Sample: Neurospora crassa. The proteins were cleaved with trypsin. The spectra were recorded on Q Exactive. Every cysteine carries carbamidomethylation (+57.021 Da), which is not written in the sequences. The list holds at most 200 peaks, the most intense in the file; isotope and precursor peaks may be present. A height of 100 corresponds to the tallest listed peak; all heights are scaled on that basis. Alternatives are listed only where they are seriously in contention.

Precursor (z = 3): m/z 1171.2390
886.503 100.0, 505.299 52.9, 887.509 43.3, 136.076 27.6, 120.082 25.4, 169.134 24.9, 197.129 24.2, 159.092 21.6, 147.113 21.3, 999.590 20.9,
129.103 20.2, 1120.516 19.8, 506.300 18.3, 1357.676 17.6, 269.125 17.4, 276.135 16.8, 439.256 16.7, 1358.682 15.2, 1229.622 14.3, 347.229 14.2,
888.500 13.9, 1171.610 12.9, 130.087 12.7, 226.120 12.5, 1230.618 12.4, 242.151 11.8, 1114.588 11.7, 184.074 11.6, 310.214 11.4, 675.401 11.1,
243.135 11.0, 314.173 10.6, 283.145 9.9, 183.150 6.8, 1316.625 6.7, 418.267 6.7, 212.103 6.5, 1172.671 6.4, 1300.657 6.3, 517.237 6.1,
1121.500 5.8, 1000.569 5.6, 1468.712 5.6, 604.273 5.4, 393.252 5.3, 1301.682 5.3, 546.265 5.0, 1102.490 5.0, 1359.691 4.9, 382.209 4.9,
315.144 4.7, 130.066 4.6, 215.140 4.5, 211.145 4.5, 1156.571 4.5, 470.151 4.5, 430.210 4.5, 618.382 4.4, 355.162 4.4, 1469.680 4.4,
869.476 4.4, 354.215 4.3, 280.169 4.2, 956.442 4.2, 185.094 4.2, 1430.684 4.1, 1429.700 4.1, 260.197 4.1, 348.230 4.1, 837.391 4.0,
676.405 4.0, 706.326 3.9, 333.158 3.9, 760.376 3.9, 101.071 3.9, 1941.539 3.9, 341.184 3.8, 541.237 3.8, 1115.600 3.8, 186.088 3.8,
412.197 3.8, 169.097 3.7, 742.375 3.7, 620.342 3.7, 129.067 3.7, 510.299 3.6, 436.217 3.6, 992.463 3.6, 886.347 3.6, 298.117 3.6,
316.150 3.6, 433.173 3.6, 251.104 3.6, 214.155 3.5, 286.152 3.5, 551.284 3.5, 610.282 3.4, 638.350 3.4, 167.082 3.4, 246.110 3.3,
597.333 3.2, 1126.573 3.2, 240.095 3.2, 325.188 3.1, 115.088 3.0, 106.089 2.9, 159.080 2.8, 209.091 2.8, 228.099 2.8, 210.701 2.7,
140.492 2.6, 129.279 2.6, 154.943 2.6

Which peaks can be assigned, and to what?
101.071 → Imm-Q
120.082 → Imm-F
129.067 → int. GA
129.103 → y1-H2O
130.087 → y1-NH3
136.076 → Imm-Y
147.113 → y1
159.092 → Imm-W
169.134 → int. PV-CO
183.150 → int. LP-CO
186.088 → int. QG
197.129 → int. PV
211.145 → int. LP
212.103 → int. PN
215.140 → int. LE-CO
226.120 → b2-H2O
228.099 → int. SAS-H2O
243.135 → int. LE
246.110 → int. SAS
251.104 → int. SY
260.197 → y2
269.125 → int. PNG
276.135 → int. FQ
310.214 → int. PVL
314.173 → int. LEA
315.144 → int. WQ
325.188 → int. QPV
333.158 → int. FQG
347.229 → y3
348.230 → y3 M+1
382.209 → int. LPNG
412.197 → b3-H2O
418.267 → y4
430.210 → b3
439.256 → int. PVLE
505.299 → y5
506.300 → y5 M+1
517.237 → b4
604.273 → b5
618.382 → y6
675.401 → y7
676.405 → y7 M+1
869.476 → y9-NH3
886.503 → y9
887.509 → y9 M+1
992.463 → b8
999.590 → y10
1102.490 → b9-H2O
1114.588 → y11
1115.600 → y11 M+1
1120.516 → b9
1229.622 → y12
1230.618 → y12 M+1
1300.657 → y13
1316.625 → b11
1357.676 → y14
1358.682 → y14 M+1
1359.691 → y14 M+2
1429.700 → b12
1468.712 → y15-NH3

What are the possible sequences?
DKWSSTTWQPVLEASYFQGADDLPNGISASIK
Assignment confidence: 99%
Lower-ranked matches: -

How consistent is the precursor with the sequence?
m/z (calc) = 1171.2387; error = +0.2 ppm.

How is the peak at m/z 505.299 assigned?
The peak at m/z 505.299 comes from y5, that is, the last 5 residues (SASIK), charge 1+.

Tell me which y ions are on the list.
y1, y2, y3, y4, y5, y6, y7, y9, y10, y11, y12, y13 and y14.

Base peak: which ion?
That's y9 at m/z 886.503, in other words the last 9 residues (PNGISASIK), charge 1+.